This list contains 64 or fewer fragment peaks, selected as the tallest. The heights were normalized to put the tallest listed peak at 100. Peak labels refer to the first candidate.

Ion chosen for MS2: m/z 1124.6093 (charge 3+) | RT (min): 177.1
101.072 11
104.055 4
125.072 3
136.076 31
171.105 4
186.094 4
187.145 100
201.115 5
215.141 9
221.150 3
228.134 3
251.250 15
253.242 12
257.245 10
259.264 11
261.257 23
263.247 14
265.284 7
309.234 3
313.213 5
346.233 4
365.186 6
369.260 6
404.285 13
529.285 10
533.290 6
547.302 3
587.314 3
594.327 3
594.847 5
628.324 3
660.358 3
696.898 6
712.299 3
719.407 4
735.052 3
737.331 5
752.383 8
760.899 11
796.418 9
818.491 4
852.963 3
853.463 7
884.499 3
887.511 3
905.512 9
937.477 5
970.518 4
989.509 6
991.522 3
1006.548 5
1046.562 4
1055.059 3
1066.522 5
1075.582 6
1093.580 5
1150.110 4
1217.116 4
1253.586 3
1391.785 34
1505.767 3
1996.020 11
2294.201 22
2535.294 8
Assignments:
346.233: y3
404.285: b1
719.407: b4
818.491: b5
905.512: b6
1006.548: b7
1093.580: b8
1996.020: b16
2294.201: b19
887.511: b6-H2O
1075.582: b8-H2O
101.072: Imm-Q
104.055: Imm-M
136.076: Imm-Y
Best match: [TMTpro]-VPSMVSTSLNAEALQYLQGYLQAASVTLL - 90%
Chemical formula: C145[13C]7H248N34[15N]2O47S
Calculated mass: 3370.8019 Da
Matched intensity: 24%
Bond coverage: 9 of 28
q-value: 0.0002
From protein: Exportin-2 (Cse1l, G3HES3)
Observed mass: 3370.806 Da
Stretches of unproven order: P2-M4, L9-Y16, L17-G19, Y20-V26, T27-L29

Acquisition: The sample comes from Cricetulus griseus. enzyme=trypsin. The instrument was timsTOF Pro.